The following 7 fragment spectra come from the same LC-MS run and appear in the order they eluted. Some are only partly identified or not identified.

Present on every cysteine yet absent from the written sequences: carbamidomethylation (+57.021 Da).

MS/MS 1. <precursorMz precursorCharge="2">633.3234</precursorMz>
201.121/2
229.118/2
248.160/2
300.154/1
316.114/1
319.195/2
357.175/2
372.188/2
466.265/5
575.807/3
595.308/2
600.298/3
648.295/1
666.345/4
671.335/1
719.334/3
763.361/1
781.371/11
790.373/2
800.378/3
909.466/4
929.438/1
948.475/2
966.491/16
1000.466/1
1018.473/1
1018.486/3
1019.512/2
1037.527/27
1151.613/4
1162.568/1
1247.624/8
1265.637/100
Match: DLAGKDAEFATK
Certainty: very high
Fragment annotation: a2 201.121; b2 229.118; y2 248.160; b3 300.154; internal DAE 316.114; y3 319.195; b4 357.175; internal AGKD 372.188; y4 466.265; y11^2 575.807; y5 595.308; b6 600.298; y6 666.345; b7 671.335; y7-18 763.361; y7 781.371; b8 800.378; y8 909.466; b9-18 929.438; y9-18 948.475; y9 966.491; b10-18 1000.466; b10 1018.486; y10-18 1019.512; y10 1037.527; p 1265.637

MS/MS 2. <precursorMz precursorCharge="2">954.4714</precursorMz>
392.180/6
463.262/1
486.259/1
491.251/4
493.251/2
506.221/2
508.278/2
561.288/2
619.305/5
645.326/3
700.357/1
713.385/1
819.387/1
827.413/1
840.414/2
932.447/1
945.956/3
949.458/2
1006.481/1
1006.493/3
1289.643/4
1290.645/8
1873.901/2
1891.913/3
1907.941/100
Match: LDYVQPSVGHYGVFNGR
Certainty: high
Fragment annotation: b3 392.180; b4 491.251; y4 493.251; internal DYVQ 506.221; b5 619.305; y12^2 645.326; y15^2 840.414; y8-17 932.447; p-17^2 945.956; y8 949.458; y9 1006.481; y12 1289.643; p 1907.941

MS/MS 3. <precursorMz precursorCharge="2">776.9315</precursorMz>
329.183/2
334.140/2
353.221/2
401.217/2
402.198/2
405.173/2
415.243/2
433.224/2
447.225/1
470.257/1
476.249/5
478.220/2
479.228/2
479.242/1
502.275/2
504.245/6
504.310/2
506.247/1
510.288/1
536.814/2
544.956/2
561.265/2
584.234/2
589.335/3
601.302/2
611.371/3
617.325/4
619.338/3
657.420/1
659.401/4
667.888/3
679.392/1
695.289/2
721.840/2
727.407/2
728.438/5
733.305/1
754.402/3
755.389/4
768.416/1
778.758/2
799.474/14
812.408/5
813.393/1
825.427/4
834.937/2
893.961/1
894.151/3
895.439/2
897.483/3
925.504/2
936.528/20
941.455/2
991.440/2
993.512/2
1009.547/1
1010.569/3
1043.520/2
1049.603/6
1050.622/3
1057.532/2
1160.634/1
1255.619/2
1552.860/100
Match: FADAVLHAALAQAVR
Certainty: very high
Fragment annotation: b3 334.140; b4 405.173; a5 476.249; b5 504.245; a6 589.335; b6 617.325; y13^2 667.888; y7 728.438; b7 754.402; p-17^2 768.416; y8 799.474; b8 825.427; y9 936.528; b10 1009.547; y10 1049.603; p 1552.860

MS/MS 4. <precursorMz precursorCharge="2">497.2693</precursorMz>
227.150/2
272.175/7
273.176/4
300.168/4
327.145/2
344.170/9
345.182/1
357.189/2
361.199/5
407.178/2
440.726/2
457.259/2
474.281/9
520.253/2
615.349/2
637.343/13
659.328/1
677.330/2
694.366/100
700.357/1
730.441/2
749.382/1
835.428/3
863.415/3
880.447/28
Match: LWGYLWR
Certainty: very high
Fragment annotation: a2 272.175; b2 300.168; y2-17 344.170; b3 357.189; y2 361.199; y6^2 440.726; y3-17 457.259; y3 474.281; b4 520.253; y4 637.343; y5-17 677.330; y5 694.366; y6-17 863.415; y6 880.447

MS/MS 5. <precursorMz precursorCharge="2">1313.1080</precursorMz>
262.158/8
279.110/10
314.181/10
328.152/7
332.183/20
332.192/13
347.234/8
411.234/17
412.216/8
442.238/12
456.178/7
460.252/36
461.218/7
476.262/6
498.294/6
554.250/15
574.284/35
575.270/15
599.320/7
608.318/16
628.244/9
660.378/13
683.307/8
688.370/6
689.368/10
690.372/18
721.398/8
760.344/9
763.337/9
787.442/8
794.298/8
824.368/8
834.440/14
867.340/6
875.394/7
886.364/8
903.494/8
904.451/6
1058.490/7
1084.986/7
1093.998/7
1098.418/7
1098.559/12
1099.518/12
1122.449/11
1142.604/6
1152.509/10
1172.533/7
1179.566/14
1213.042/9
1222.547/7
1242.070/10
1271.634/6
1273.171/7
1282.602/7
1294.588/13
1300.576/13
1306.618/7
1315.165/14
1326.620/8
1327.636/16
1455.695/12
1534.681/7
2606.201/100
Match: YLYNEDSATIEFDETNLFQANK
Certainty: low
Other candidates: YLYNEDSATLEFDETNLFQANK (low)
Fragment annotation, taking the likeliest candidate: y3-18 314.181; y3 332.192; a3 412.216; y4-18 442.238; y4 460.252; internal FQAN 461.218; b4 554.250; b5 683.307; y7 834.440; b7-18 867.340; y19-17^2 1084.986; b10-18 1152.509; y10 1179.566; y21-18^2 1222.547; y11 1326.620; y12 1455.695

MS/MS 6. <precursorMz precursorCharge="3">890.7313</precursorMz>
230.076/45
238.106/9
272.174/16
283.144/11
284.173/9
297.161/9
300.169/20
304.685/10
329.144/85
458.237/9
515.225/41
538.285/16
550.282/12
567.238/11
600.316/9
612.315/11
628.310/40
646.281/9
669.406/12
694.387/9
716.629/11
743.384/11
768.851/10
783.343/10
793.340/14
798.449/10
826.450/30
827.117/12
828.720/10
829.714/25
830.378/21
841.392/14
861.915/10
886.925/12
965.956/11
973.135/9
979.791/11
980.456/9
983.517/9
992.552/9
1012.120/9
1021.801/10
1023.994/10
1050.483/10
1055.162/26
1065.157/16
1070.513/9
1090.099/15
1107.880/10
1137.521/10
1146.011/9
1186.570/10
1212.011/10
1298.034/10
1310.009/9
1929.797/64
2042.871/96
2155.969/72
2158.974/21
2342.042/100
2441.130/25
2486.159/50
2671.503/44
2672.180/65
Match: DNVWLICDADEGLLFDEDHEHK
Certainty: high
Fragment annotation: b2 230.076; y2 284.173; internal WL 300.169; b3 329.144; b4 515.225; y4 550.282; a5 600.316; b5 628.310; y13-18^2 783.343; y16 1929.797; y17 2042.871; y18 2155.969; y19 2342.042; y20 2441.130

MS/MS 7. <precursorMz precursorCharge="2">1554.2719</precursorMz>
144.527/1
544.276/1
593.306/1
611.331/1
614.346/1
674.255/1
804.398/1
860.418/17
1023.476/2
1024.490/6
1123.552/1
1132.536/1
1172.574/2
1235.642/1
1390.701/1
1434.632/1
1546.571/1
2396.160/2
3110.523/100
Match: GSALTGGLDLNGDGDTLDTVLVYGPNTTNTR
Certainty: low
Fragment annotation: b7 544.276; y8 860.418; y9 1023.476; y11 1235.642

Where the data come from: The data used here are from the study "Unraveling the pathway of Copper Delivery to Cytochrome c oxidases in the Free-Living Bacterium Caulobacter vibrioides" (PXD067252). Organism of origin: Caulobacter vibrioides NA1000. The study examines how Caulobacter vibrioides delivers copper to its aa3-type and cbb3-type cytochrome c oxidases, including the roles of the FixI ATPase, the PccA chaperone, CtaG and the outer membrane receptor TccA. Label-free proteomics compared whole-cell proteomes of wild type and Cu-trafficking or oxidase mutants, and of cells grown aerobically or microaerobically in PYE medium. The sample: strain: NA1000; material: whole cells. Proteins were cut into peptides with trypsin. The data come from timsTOF Pro.